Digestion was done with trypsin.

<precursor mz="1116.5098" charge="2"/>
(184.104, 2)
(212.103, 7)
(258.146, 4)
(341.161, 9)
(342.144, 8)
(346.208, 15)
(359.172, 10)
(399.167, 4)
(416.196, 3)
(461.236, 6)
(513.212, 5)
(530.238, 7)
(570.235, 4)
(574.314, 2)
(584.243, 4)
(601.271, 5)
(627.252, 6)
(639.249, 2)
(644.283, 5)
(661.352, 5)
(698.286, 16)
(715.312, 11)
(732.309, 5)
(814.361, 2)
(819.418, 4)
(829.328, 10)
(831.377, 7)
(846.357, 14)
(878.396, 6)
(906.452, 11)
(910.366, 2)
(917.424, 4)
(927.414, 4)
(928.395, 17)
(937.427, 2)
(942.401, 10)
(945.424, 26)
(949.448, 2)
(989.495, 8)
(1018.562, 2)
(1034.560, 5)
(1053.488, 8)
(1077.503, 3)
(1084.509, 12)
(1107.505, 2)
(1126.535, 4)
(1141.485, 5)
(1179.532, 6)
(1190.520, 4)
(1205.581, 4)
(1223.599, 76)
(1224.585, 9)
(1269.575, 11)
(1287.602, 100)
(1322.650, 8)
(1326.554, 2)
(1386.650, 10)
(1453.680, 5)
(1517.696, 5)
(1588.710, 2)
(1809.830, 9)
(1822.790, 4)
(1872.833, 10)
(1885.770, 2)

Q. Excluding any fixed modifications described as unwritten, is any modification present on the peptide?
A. Yes - oxidation on M13.

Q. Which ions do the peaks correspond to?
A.
- y3, 346.208
- y4, 461.236
- y5, 574.314
- y6, 661.352
- y8, 819.418
- y9, 906.452
- y10, 1053.488
- y12, 1287.602
- y13, 1386.650
- y14, 1517.696
- y19++, 937.427
- b2, 212.103
- b3, 359.172
- b4, 416.196
- b6, 530.238
- b7, 644.283
- b8, 715.312
- b9, 846.357
- b10, 945.424
- b12, 1179.532
- b13, 1326.554
- y2-NH3, 258.146
- y10-CH4SO, 989.495
- y12-CH4SO, 1223.599
- y12-H2O, 1269.575
- b3-H2O, 341.161
- b3-NH3, 342.144
- b4-NH3, 399.167
- b6-NH3, 513.212
- b7-NH3, 627.252
- b8-NH3, 698.286
- b9-NH3, 829.328
- b10-H2O, 927.414
- b10-NH3, 928.395
- a10, 917.424
- precursor-CH4SO++, 1084.509
- precursor-H2O++, 1107.505

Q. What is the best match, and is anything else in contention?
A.
#1 NPFGGGNAMVPHM[Oxidation]SGTSLDAQK (0.99)